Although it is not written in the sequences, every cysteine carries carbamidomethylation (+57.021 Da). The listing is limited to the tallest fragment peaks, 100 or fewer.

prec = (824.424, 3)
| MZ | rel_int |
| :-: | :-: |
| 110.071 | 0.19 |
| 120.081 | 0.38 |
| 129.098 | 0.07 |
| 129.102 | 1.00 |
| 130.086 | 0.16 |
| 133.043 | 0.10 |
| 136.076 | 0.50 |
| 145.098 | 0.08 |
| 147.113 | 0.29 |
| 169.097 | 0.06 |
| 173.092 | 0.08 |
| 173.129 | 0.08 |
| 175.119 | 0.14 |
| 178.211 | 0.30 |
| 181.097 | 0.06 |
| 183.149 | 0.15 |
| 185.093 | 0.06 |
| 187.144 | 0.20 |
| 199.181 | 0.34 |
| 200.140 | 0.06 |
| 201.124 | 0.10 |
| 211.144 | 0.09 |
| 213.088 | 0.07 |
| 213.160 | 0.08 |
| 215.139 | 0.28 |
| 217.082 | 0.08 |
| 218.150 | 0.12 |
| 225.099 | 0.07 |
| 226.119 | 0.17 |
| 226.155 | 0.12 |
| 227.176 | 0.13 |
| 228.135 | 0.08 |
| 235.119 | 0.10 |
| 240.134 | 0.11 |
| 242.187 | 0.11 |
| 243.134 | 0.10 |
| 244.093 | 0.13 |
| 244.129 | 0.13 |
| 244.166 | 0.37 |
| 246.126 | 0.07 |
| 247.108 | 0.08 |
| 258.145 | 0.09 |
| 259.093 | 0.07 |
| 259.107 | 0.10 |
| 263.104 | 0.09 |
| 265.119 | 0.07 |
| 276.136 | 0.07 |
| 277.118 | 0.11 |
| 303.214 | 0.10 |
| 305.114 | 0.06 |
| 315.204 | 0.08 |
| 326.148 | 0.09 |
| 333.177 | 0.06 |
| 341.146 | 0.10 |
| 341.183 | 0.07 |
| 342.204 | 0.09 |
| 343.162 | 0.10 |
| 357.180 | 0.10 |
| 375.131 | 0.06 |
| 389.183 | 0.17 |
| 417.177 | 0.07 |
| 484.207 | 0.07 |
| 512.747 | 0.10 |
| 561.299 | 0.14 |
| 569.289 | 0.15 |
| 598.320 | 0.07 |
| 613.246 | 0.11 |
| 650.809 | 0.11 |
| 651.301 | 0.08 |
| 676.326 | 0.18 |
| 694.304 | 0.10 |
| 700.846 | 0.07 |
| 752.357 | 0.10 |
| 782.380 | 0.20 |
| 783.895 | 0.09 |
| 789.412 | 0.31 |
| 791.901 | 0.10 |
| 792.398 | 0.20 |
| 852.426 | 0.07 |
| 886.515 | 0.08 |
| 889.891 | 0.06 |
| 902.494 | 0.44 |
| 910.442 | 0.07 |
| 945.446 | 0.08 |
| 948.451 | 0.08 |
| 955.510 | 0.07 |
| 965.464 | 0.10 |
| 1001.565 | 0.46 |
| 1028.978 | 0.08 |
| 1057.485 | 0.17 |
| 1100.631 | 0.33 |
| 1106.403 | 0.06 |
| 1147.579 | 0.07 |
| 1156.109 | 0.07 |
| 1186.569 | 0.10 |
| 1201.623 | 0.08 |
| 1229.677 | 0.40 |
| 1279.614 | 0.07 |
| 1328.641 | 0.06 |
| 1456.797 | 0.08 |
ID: (+42.01)-MAGNQQTIQNLEVVLIDEEKR isolated at M+1 (0.60); else (+42.01)-MAGN(+0.98)QQTIQNLEVVLIDEEKR (0.20)
Either deamidation, or the instrument picked a heavier isotope.
Precursor neutral mass: 2470.250 Da (M+1 peak)
Peak assignments (top candidate): 175.12 (y1), 303.21 (y2), 561.30 (y4), 676.33 (y5), 789.41 (y6), 902.49 (y7), 955.51 (y16-17^2+), 1001.57 (y8), 1100.63 (y9), 1229.68 (y10), 1456.80 (y12)

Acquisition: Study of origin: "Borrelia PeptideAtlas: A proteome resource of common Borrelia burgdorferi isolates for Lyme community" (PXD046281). The sample was obtained from Borreliella burgdorferi. Experimental condition: run type: fraction series; strain: B31-5A4; extract: total proteome, high pH reversed-phase fractionation; fraction: fraction 14.